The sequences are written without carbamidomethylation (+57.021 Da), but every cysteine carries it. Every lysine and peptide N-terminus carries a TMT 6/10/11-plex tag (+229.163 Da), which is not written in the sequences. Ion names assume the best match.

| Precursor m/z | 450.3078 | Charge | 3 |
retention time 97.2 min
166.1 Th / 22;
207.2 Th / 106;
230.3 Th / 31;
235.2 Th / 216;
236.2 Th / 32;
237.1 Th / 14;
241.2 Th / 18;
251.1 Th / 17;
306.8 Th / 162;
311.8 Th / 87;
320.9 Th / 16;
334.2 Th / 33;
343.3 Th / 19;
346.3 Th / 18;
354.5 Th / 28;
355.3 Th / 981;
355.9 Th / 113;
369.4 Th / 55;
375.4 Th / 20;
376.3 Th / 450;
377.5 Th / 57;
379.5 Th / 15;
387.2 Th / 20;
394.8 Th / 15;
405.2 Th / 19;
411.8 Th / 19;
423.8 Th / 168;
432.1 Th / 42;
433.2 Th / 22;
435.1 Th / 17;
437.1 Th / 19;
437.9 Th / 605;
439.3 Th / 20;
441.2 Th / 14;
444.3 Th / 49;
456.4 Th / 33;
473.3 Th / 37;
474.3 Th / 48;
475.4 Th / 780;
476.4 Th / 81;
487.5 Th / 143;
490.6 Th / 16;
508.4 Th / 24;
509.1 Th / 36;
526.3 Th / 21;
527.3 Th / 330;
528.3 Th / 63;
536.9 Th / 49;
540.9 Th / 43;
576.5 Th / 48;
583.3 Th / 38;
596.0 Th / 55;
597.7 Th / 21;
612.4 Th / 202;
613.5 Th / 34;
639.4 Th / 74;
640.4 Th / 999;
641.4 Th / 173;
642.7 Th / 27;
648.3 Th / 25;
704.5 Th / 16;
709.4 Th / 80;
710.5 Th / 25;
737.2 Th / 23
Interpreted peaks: y1 at 376.3 | y2 at 475.4 | y3 at 612.4 | y3(2+) at 306.8 | y4 at 709.4 | y4(2+) at 355.3 | b2 at 456.4 | b3 at 527.3 | b4 at 640.4 | b6(2+) at 437.9 | b7(2+) at 487.5 | b4-H2O(2+) at 311.8 | y1 13C at 377.5 | y2 13C at 476.4 | b3 13C at 528.3 | y3 13C at 613.5 | b4 13C at 641.4 | y4 13C at 710.5
Ranked matches:
  LLAIPHVK (confidence 99%)
Mods: only the fixed ones; Monoisotopic mass: 1347.9008 Da; Precursor error: +0.6 ppm; Intensity explained: 75%; Backbone bonds with an ion: 6 of 7; Protein: Endoplasmic reticulum transmembrane protein (PAPYR_4311, A0ABQ8US69); Protein positions: 40-47; Observed mass: 1347.902 Da; Stretches of unproven order: L1-L2

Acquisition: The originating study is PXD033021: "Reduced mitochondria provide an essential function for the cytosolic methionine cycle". The sample was prepared from Paratrimastix pyriformis. Recorded for this sample: material: cells; tmt channels: differential centrifugation subcellular fractions (LOPIT). The peptides result from digestion with trypsin. Instrument: Orbitrap Fusion (fragmentation by CID). Fragment masses are of low resolution, good to about 0.5 m/z.